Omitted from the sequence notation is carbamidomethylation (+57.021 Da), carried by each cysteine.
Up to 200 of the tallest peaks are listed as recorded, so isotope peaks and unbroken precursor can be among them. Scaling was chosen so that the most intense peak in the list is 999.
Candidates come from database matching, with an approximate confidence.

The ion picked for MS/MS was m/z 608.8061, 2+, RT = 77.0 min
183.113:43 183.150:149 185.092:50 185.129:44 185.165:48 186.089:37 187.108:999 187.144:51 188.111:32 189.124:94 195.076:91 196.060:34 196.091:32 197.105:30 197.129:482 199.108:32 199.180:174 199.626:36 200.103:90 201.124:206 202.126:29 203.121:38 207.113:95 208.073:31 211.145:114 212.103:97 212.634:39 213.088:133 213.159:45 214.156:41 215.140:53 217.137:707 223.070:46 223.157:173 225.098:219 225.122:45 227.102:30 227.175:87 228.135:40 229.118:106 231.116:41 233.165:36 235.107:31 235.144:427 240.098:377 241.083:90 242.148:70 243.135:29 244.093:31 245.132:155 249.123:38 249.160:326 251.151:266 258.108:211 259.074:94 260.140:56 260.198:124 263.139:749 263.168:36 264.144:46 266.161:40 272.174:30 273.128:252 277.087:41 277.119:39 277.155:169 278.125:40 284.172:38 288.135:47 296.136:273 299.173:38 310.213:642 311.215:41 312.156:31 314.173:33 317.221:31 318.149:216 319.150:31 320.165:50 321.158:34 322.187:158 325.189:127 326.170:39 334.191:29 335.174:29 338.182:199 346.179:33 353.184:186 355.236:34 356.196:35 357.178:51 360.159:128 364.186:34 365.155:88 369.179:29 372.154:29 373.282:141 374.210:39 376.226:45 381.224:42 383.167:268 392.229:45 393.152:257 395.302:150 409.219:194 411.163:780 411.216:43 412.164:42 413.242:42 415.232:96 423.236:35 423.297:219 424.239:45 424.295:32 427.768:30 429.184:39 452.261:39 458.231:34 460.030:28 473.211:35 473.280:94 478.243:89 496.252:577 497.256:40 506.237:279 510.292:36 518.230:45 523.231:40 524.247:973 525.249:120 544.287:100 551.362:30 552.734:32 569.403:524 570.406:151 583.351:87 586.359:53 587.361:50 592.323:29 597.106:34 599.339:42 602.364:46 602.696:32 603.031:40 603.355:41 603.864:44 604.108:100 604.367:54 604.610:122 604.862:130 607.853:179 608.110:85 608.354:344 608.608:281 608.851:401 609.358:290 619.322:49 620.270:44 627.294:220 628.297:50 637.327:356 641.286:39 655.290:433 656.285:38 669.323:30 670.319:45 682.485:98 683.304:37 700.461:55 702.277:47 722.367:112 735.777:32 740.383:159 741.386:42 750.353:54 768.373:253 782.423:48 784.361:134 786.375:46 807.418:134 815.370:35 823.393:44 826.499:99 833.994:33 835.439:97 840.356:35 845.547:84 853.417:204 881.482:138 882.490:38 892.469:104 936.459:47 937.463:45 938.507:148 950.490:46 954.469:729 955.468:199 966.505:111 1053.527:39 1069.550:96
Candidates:
1) SVMIDASHLPF, 0.30
Precursor neutral mass: 1215.598 Da
What each peak is:
ion	m/z
b2	187.108
b2 iso1	188.111
y2	263.139
y2 iso1	264.144
b3	318.149
b3 iso1	319.150
y3	376.226
y7-H2O	768.373
y7	786.375
b9-H2O	936.459
b9-H2O iso1	937.463
b9	954.469
b9 iso1	955.468

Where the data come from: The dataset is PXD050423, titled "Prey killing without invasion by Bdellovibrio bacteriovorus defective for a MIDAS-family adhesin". Sample conditions: organism: Escherichia coli prey with Bdellovibrio bacteriovorus predator; strain: B. bacteriovorus HD100 Δbd0875 on E. coli S17-1; material: empty bdelloplasts enriched by Percoll gradient; genotype: predator deletion of bd0875 (MIDAS adhesin). Protease for the digest: trypsin. Acquisition: HCD on Q Exactive.